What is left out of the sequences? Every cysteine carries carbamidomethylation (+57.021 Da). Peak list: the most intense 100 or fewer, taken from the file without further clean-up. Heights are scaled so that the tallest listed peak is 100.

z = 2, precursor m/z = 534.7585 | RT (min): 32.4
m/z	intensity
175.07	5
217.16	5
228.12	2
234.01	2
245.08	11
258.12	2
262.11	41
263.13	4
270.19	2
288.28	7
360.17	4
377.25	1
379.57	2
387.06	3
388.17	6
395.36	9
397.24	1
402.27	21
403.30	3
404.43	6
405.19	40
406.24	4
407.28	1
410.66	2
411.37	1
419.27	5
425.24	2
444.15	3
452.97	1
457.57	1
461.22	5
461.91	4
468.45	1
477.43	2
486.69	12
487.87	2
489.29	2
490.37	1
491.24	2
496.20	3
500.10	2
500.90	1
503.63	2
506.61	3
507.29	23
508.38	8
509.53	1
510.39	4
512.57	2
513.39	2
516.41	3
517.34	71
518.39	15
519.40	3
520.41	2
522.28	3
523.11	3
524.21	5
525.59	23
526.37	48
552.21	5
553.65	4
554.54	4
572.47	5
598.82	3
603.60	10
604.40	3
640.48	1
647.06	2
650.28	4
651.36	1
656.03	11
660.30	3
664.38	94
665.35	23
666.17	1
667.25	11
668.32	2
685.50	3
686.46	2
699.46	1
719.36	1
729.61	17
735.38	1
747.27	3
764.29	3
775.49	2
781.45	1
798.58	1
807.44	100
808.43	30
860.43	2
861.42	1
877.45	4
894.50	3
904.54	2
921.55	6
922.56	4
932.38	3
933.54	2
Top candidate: FNE[+14.0157]FDNLR
Match confidence: fairly high, 90%
Modified residues: methylation on E3 | Molecular formula: C48H69N13O15 | Theoretical neutral mass: 1067.5036 Da | Error: -1.1 ppm | Protein: Proteasome subunit alpha (prcA, P9WHU1) | Organism: Mycobacterium tuberculosis
Peak assignments: 175.07 -> y1; 245.08 -> b2-NH3; 262.11 -> b2; 288.28 -> y2; 388.17 -> b3-NH3; 395.36 -> y6-H2O++; 402.27 -> y3; 403.30 -> y3 M+1; 405.19 -> b3; 406.24 -> b3 M+1; 517.34 -> y4; 518.39 -> y4 M+1; 525.59 -> prec-H2O++; 552.21 -> b4; 650.28 -> b5-NH3; 651.36 -> b5-NH3 M+1; 664.38 -> y5; 665.35 -> y5 M+1; 667.25 -> b5; 668.32 -> b5 M+1; 764.29 -> b6-NH3; 807.44 -> y6; 808.43 -> y6 M+1; 877.45 -> b7-NH3; 894.50 -> b7; 921.55 -> y7; 922.56 -> y7 M+1

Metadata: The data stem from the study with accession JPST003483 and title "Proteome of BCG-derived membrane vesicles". Derived from Mycobacterium tuberculosis variant bovis BCG. Vesicle proteins (10 µg) separated by 12% SDS-PAGE, Coomassie stained, 4 gel pieces per lane excised, reduced, alkylated, trypsin in-gel digested; nanoLC-MS/MS on Orbitrap Velos Pro with Advance UHPLC. Conditions of this sample: strain: BCG; material: membrane vesicles; extract: SDS-PAGE in-gel tryptic digest. The peptides come from proteins digested with trypsin. Data acquired on LTQ Orbitrap Velos Pro. MS2 resolution: low (0.5 m/z tolerance).